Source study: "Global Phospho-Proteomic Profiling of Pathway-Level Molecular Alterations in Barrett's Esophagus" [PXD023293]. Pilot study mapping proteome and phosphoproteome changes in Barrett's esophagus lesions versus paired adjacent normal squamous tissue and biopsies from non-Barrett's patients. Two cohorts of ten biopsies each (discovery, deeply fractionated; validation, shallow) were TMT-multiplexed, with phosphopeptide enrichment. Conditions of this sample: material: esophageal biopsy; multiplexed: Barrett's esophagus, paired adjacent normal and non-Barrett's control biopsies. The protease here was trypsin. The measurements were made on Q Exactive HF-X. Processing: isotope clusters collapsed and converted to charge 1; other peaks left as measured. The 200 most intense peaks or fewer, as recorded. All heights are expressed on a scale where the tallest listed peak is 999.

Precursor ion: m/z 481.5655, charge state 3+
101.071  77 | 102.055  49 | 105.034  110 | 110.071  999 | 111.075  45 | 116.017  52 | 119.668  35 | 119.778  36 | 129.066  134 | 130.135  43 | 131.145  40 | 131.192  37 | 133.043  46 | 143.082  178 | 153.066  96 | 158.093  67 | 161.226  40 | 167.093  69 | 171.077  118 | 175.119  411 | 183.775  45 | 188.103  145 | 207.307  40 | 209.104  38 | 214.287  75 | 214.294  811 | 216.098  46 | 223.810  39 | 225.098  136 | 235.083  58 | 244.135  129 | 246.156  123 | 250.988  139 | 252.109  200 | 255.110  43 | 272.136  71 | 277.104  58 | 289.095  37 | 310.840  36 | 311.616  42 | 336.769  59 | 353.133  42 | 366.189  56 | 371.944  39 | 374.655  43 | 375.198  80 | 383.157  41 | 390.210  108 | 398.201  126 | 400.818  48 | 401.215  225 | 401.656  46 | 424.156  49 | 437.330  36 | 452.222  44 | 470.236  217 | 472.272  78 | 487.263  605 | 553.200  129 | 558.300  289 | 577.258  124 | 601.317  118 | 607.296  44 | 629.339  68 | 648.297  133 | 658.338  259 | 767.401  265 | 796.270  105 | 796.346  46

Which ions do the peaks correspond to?
101.07 immonium Q; 102.06 immonium E; 110.07 immonium H; 111.08 immonium H iso1; 130.14 reporter ion; 131.15 reporter ion; 158.09 y(1)-NH3; 175.12 y(1); 188.10 y(3)++; 246.16 y(2); 375.20 y(3); 398.20 b(5)++; 472.27 b(2); 577.26 y(5); 601.32 b(3); 648.30 y(6); 658.34 b(4)

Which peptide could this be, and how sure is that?
[+229.1629]-NQEGHASDEAR
Chance of being right: 0.99
Also possible: none

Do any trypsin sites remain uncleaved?
No.

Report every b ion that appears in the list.
b2, b3, b4 and b5.